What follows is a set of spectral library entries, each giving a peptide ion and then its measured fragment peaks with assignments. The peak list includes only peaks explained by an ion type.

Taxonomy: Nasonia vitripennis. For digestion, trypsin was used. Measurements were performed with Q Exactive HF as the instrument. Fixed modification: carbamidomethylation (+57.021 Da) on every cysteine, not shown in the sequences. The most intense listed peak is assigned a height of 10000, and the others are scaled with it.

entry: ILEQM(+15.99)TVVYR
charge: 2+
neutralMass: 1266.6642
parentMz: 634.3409
moz: [101.071, 102.055, 136.075, 175.119, 199.180, 215.139, 227.175, 243.132, 338.180, 437.250, 447.728, 536.319, 637.367, 720.401, 784.402, 848.460, 912.458, 977.503, 1041.502]
intensity: [1614, 2505, 7352, 5577, 10000, 1380, 5734, 1414, 3648, 4104, 1262, 1283, 3423, 1611, 2634, 1721, 2885, 4107, 4935]
assignment: ["imm Q", "imm E", "imm Y", "y1", "a2", "int. LE-CO", "b2", "int. LE", "y2", "y3", "y7-H2O^2+", "y4", "y5", "y6-CH4SO", "y6", "y7-CH4SO", "y7", "y8-CH4SO", "y8"]
Probability: 0.99

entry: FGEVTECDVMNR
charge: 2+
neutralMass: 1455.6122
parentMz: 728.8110
moz: [120.081, 175.118, 177.102, 183.112, 187.071, 201.123, 205.097, 286.138, 306.143, 334.139, 420.200, 519.270, 634.295, 794.326, 923.365, 1024.415, 1123.485]
intensity: [4775, 1881, 1100, 1049, 1256, 1362, 4753, 1544, 1072, 7295, 1725, 1841, 1692, 3816, 3711, 10000, 2424]
assignment: ["imm F", "y1", "a2", "int. VT-H2O", "int. GE", "int. VT", "b2", "int. GEV", "a3", "b3", "y3", "y4", "y5", "y6", "y7", "y8", "y9"]
Probability: 0.99

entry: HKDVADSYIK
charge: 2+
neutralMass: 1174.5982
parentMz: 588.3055
moz: [84.081, 86.097, 110.071, 129.102, 130.086, 136.076, 147.113, 159.076, 187.071, 248.150, 260.197, 266.161, 510.289, 579.305, 666.321, 696.347, 753.342, 910.447, 916.412, 1029.490, 1038.536]
intensity: [3219, 3325, 8372, 10000, 1826, 1446, 4579, 1876, 1103, 448, 2386, 2219, 1450, 1914, 561, 495, 447, 4177, 1570, 590, 1280]
assignment: ["imm K-NH3", "imm L/I", "imm H", "y1-H2O", "y1-NH3", "imm Y", "y1", "int. AD-CO", "int. AD", "b2-H2O", "y2", "b2", "y4", "prec-H2O^2+", "b6", "y6", "b7", "y8", "b8", "b9", "y9"]
Probability: 0.99

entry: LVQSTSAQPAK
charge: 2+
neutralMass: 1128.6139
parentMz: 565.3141
moz: [84.045, 84.081, 86.097, 101.071, 129.102, 130.086, 147.113, 185.165, 213.159, 218.150, 315.203, 450.231, 601.325, 702.369, 789.411, 900.438, 917.460]
intensity: [918, 4941, 5292, 2860, 10000, 1913, 5518, 6976, 2531, 971, 4931, 4038, 808, 730, 4246, 1784, 2455]
assignment: ["imm Q-NH3", "imm K-NH3", "imm L/I", "imm Q", "y1-H2O", "y1-NH3", "y1", "a2", "b2", "y2", "y3", "y9-H2O^2+", "y6", "y7", "y8", "y9-NH3", "y9"]
Probability: 0.99

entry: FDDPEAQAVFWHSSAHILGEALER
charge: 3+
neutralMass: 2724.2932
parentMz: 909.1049
moz: [199.108, 227.103, 235.107, 263.102, 298.140, 378.129, 426.198, 488.282, 674.346, 710.371, 783.398, 787.432, 803.404, 876.946, 900.520, 926.483, 961.999, 1017.516, 1026.029, 1037.585, 1061.547, 1126.080, 1174.605, 1195.635, 1282.676, 1419.741]
intensity: [2185, 4281, 2448, 2936, 3602, 4926, 2372, 3293, 6372, 4806, 8056, 8842, 3737, 8653, 4990, 5862, 10000, 5740, 4383, 3490, 8694, 2290, 7010, 3849, 5908, 3921]
assignment: ["int. PE-CO", "int. PE", "a2", "b2", "int. PEA", "b3", "int. PEAQ", "y4", "y6", "y13^2+", "y21^3+", "y7", "y14^2+", "y15^2+", "y8", "y16^2+", "y17^2+", "y18-NH3^2+", "y18^2+", "y9", "y19^2+", "y20^2+", "y21^2+", "y11", "y12", "y13"]
Probability: 0.99